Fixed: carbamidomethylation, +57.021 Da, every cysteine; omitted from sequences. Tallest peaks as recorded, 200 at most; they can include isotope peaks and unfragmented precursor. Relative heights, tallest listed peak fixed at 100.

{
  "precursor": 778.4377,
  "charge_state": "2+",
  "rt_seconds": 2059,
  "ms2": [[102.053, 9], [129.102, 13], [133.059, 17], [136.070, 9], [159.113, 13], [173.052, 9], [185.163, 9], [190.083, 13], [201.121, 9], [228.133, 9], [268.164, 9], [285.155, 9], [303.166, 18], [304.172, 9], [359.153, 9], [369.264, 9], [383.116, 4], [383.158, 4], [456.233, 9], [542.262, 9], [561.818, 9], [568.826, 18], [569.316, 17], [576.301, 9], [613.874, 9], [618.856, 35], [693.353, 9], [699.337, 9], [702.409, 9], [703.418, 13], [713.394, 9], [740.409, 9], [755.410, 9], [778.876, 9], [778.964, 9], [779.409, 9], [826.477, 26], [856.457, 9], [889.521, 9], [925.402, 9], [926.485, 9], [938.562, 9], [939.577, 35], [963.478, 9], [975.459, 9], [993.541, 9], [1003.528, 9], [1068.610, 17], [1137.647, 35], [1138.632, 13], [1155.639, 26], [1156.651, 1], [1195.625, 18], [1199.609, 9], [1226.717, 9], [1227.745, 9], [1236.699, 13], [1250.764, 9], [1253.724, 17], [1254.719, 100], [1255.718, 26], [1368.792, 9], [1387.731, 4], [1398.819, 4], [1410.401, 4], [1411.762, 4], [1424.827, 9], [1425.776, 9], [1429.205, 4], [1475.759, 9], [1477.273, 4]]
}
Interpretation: IVRDILDLESVIGN
Match confidence: 0.90
Molecular formula: C68H118N18O23 | Calculated mass: 1554.8617 Da | Mass error: -0.6 ppm | Matched intensity: 24% | Bonds covered: 5 of 13 | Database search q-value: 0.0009 | Order not fixed by the main ion series: I1-R3, D4-L8, E9-V11
Ion assignments: b11-NH3^2 (618.856); b10-H2O^2 (568.826); y3 (303.166); y1 (133.059); b10-NH3^2 (569.316); b11 (1253.724); y2 (190.083); b13-H2O^2 (703.418); b11-NH3 (1236.699); a2 (185.163); y3-H2O (285.155); b3 (369.264); y7-H2O (713.394); b8 (938.562); y13-NH3 (1425.776)

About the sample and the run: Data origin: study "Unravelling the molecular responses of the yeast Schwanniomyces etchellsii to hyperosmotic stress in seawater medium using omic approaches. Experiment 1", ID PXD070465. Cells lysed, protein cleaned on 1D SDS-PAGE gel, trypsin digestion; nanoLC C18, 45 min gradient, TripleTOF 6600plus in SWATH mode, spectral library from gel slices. Experimental condition: organism: Schwanniomyces etchellsii; strain: CECT 11406; material: yeast cells. The proteins were cleaved with trypsin. Note that the instrument was TripleTOF 6600+.